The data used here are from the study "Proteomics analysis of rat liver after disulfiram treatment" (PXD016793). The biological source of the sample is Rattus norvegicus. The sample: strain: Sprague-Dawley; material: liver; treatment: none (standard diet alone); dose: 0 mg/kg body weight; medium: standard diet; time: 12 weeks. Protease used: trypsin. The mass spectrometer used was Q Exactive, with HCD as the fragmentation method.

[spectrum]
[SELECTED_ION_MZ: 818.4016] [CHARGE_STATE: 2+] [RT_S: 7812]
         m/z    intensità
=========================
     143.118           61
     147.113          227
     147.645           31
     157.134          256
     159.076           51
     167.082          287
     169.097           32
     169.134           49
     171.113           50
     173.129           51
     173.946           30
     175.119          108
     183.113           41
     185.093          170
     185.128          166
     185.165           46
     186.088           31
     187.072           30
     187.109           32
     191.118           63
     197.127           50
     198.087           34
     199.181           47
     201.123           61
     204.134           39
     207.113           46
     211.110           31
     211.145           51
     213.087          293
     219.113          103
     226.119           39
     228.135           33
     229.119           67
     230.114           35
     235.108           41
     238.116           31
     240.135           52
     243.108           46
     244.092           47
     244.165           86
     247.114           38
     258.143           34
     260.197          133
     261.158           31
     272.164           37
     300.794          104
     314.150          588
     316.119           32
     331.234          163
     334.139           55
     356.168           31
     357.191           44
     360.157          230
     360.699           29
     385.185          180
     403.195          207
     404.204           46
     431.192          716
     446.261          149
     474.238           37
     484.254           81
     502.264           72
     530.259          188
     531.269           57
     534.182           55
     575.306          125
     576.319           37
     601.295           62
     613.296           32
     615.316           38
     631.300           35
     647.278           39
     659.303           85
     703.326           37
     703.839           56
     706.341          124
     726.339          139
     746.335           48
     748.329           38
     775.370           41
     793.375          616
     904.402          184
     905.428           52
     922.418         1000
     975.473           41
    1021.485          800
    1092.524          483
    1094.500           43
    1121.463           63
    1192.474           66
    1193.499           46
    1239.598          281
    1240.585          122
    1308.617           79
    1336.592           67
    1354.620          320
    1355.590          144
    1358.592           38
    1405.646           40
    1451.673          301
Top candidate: IAPS(+27.99)FAVESMEDALK (0.90)
Theoretical neutral mass: 1634.7862 Da
Mass error: +1.5 ppm
Matched intensity: 65%
Bond coverage: 13 of 14
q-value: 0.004
Species: Rattus norvegicus
Precursor neutral mass: 1634.789 Da
Stretches of unproven order: I1-A2
Identified fragments: 922.418 = y8 | 1021.485 = y9 | 431.192 = internal APS(+27.99)F | 793.375 = y7 | 1092.524 = y10 | 1354.620 = y12 | 1451.673 = y13 | 213.087 = internal PS(+27.99) | 1239.598 = y11 | 157.134 = a2 | 360.157 = internal PS(+27.99)F | 147.113 = y1 | 530.259 = internal PS(+27.99)FAV | 904.402 = y8-H2O | 185.093 = internal PS(+27.99)-CO | 185.128 = b2 | 331.234 = y3 | 446.261 = y4 | 726.339 = y13^2 | 260.197 = y2 | 575.306 = y5 | 706.341 = y6 | 219.113 = internal FA | 659.303 = internal PS(+27.99)FAVE | 229.119 = internal VE | 191.118 = internal FA-CO | 143.118 = internal AV-CO | 201.123 = internal VE-CO | 334.139 = internal S(+27.99)FA | 159.076 = internal DA-CO | 171.113 = internal AV | 775.370 = y7-H2O | 615.316 = b6 | 1358.592 = b13-H2O | 169.097 = internal AP | 187.072 = internal DA